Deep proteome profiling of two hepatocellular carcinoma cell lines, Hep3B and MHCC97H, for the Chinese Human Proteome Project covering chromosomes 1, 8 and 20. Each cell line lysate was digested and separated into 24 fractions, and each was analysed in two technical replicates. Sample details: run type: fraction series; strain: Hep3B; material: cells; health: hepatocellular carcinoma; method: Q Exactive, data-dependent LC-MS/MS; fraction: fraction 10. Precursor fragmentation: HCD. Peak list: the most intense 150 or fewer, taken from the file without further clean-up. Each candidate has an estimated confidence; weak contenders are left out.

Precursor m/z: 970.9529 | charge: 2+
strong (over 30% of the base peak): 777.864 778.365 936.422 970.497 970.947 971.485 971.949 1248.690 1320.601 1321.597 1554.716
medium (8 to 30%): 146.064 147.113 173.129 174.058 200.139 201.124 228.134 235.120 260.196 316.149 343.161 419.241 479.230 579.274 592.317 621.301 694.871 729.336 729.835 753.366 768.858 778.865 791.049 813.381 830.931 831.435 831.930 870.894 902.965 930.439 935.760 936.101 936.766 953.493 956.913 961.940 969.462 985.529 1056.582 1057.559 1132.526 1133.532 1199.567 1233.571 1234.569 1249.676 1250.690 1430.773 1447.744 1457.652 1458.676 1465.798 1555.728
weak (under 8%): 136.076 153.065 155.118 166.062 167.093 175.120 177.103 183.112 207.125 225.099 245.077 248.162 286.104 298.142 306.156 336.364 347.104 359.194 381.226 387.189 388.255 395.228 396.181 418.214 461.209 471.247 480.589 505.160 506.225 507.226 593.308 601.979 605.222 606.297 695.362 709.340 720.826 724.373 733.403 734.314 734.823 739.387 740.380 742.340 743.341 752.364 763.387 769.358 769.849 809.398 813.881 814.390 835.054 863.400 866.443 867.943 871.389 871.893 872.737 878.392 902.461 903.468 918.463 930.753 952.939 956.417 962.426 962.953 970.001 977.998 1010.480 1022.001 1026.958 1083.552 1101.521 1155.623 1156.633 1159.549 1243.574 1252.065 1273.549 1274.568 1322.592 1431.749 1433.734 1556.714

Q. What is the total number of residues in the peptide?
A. 16 amino acid residues.

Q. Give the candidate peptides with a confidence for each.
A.
1. SLDAPHSTYNLYC(+57.02)PFR: 0.99

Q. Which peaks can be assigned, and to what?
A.
| m/z | ion |
|---|---|
| 175.120 | y1+ |
| 419.241 | y3+ |
| 579.274 | y4+ |
| 742.340 | y5+ |
| 1132.526 | y8+ |
| 1233.571 | y9+ |
| 1320.601 | y10+ |
| 1457.652 | y11+ |
| 729.336 | y11++ |
| 1554.716 | y12+ |
| 777.864 | y12++ |
| 813.381 | y13++ |
| 870.894 | y14++ |
| 201.124 | b2+ |
| 316.149 | b3+ |
| 387.189 | b4+ |
| 621.301 | b6+ |
| 1199.567 | b11+ |
| 720.826 | y11-NH3++ |
| 768.858 | y12-H2O++ |
| 183.112 | b2-H2O+ |
| 298.142 | b3-H2O+ |
| 173.129 | a2+ |
| 359.194 | a4+ |
| 593.308 | a6+ |
| 961.940 | parent-H2O++ |
| 962.426 | parent-NH3++ |
| 970.947 | parent++ |
| 306.156 | internal APH |
| 136.076 | imm Y |
| 729.835 | y11++ isotope |
| 743.341 | y5+ isotope |
| 769.358 | y12-H2O++ isotope |
| 778.365 | y12++ isotope |
| 778.865 | y12++ 2nd isotope |
| 813.881 | y13++ isotope |
| 814.390 | y13++ 2nd isotope |
| 871.389 | y14++ isotope |
| 871.893 | y14++ 2nd isotope |
| 1133.532 | y8+ isotope |
| 1234.569 | y9+ isotope |
| 1321.597 | y10+ isotope |
| 1322.592 | y10+ 2nd isotope |
| 1555.728 | y12+ isotope |

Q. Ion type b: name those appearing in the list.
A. b2, b3, b4, b6 and b11.